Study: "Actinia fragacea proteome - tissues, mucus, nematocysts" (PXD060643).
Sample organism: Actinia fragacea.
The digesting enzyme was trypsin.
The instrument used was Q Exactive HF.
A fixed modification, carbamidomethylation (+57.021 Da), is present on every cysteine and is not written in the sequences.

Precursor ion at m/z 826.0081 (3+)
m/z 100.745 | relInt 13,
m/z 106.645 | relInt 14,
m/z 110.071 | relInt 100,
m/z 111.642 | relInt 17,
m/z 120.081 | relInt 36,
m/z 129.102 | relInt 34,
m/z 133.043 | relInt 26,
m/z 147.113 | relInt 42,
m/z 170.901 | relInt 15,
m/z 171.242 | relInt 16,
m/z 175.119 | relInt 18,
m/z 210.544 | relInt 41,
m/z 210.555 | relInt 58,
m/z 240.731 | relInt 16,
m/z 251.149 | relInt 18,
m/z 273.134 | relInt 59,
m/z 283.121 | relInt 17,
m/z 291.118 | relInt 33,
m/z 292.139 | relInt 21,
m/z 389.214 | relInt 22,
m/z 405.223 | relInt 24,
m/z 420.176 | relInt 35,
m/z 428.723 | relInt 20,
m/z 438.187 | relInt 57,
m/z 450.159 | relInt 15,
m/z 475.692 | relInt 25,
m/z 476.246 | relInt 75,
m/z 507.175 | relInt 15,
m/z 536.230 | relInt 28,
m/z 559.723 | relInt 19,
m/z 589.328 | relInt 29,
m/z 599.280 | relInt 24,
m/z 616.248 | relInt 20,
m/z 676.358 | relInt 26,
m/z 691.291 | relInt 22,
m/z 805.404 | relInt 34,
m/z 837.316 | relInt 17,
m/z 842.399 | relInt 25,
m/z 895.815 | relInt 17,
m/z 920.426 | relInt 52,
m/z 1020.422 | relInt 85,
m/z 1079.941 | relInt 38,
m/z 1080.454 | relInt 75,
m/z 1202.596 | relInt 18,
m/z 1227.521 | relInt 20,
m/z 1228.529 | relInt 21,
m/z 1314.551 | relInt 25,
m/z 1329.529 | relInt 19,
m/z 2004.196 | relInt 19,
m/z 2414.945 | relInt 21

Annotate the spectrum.
147.11 → y1
389.21 → y3
476.25 → y4
589.33 → y5
676.36 → y6
805.40 → y7
920.43 → y8
1080.45 → y9
1227.52 → y10
1314.55 → y11
438.19 → b3
842.40 → b7
129.10 → y1-H2O
1079.94 → y18-NH3 2+
283.12 → b2-H2O
420.18 → b3-H2O
616.25 → b10-H2O 2+
273.13 → a2
251.15 → int HL
292.14 → int HPG
405.22 → int PGHL
110.07 → imm H
120.08 → imm F
133.04 → imm C(cam)
1228.53 → y10 isotope

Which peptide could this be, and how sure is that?
- NWHPGHLCCSFCDESLSNQK	0.90

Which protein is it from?
Testin-like (LOC116301241, A0A6P8IHD7, Actinia tenebrosa), residues 277 to 296.

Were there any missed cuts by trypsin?
Zero.